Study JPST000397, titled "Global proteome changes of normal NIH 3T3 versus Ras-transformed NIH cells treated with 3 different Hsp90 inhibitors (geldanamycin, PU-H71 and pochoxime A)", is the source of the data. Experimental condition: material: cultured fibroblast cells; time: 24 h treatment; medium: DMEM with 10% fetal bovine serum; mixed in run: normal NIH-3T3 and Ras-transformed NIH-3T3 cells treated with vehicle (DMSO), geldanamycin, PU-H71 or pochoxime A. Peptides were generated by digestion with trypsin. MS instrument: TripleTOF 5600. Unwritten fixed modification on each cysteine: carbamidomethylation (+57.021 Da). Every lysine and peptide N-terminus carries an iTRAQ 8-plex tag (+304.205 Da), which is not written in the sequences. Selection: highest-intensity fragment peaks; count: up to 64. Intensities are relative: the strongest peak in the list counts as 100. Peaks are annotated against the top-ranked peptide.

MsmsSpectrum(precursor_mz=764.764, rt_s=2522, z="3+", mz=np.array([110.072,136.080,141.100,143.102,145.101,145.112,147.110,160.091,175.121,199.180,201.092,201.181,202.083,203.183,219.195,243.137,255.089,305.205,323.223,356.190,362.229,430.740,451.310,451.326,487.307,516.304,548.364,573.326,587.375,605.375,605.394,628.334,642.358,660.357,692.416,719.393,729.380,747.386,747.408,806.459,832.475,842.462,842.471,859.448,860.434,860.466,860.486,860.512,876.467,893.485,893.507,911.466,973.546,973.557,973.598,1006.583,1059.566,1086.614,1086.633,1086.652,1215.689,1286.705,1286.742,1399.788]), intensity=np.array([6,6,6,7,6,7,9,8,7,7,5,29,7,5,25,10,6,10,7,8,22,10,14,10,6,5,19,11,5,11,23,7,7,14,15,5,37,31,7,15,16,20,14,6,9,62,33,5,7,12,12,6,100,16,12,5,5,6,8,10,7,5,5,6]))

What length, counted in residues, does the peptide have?
Its length is 18 residues.

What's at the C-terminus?
Lysine, i.e. K.

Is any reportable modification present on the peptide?
No modification to report.

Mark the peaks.
  451.326 y1
  548.364 y2
  605.394 y3
  692.416 y4
  806.459 y5
  893.507 y6
  1006.583 y7
  362.229 b1
  516.304 b3
  573.326 b4
  660.357 b5
  747.386 b6
  860.486 b7
  973.557 b8
  1086.652 b9
  1215.689 b10
  1286.742 b11
  1399.788 b12
  587.375 y3-H2O
  876.467 y6-NH3
  642.358 b5-H2O
  729.380 b6-H2O
  842.471 b7-H2O
  719.393 a6
  832.475 a7
  202.083 int GGS

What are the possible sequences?
GPGGSSLLIEALSNSGPK 99%